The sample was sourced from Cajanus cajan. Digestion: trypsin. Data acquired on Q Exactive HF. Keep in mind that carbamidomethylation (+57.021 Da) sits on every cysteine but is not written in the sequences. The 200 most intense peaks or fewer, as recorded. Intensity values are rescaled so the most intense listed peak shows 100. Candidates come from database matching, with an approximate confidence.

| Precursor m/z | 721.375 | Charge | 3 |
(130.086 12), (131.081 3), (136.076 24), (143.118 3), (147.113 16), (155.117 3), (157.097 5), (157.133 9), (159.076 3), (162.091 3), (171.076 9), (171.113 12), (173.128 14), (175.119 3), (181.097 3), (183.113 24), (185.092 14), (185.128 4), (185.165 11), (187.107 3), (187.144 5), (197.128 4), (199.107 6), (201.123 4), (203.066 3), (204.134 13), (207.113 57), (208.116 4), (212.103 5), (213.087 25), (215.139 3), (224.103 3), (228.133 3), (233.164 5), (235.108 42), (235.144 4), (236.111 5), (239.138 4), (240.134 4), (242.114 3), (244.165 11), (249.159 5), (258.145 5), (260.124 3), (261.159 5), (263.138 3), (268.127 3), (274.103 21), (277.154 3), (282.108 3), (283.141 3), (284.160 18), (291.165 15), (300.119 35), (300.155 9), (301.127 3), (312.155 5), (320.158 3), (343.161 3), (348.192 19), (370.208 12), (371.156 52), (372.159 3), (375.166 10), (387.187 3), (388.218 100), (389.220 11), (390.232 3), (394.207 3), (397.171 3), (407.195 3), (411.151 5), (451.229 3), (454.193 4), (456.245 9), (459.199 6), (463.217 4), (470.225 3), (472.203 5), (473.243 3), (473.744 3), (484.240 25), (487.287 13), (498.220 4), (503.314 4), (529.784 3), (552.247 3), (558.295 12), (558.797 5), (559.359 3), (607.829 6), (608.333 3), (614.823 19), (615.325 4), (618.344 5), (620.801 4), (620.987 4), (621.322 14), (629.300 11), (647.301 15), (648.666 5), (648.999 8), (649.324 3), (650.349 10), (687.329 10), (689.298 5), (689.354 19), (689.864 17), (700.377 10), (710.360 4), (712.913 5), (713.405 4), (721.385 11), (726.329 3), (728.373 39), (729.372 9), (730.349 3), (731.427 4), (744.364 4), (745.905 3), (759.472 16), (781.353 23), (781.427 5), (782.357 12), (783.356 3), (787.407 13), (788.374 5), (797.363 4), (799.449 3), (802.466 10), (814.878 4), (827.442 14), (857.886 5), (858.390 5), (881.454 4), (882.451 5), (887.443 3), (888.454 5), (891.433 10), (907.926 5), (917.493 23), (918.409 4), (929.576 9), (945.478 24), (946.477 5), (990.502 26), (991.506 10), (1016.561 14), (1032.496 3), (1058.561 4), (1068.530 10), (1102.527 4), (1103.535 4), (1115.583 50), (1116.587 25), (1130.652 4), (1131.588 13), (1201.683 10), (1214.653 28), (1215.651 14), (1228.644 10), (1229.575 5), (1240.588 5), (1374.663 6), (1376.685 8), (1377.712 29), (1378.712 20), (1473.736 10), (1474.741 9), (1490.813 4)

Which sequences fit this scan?
#1 ISTPSDAIYVGLGTHYVPSGK [confident, 99%]

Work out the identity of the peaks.
147.113: y1+, 204.134: y2+, 291.165: y3+, 388.218: y4+, 487.287: y5+, 650.349: y6+, 787.407: y7+, 394.207: y7++, 888.454: y8+, 945.478: y9+, 473.243: y9++, 1058.561: y10+, 529.784: y10++, 1115.583: y11+, 558.295: y11++, 1214.653: y12+, 607.829: y12++, 1377.712: y13+, 689.354: y13++, 745.905: y14++, 781.427: y15++, 882.451: y17++, 620.987: y18+++, 201.123: b2+, 130.086: y1-NH3+, 187.107: y2-NH3+, 370.208: y4-H2O+, 235.144: y5-H2O++, 183.113: b2-H2O+, 284.160: b3-H2O+, 173.128: a2+, 224.103: PSG-H2O internal, 228.133: GLG internal, 242.114: PSG internal, 274.103: SDA internal, 282.108: PSD-H2O internal, 300.119: PSD internal, 300.155: DAI internal, 320.158: YVG internal, 348.192: AIY internal, 371.156: PSDA internal, 387.187: SDAI internal, 459.199: GTHY internal, 463.217: DAIY internal, 484.240: PSDAI internal, 647.301: PSDAIY internal, 136.076: Y immonium, 372.159: PSDA internal 13C, 389.220: y4+ 13C, 473.744: y9++ 13C, 558.797: y11++ 13C, 608.333: y12++ 13C, 946.477: y9+ 13C, 1116.587: y11+ 13C, 1215.651: y12+ 13C, 1378.712: y13+ 13C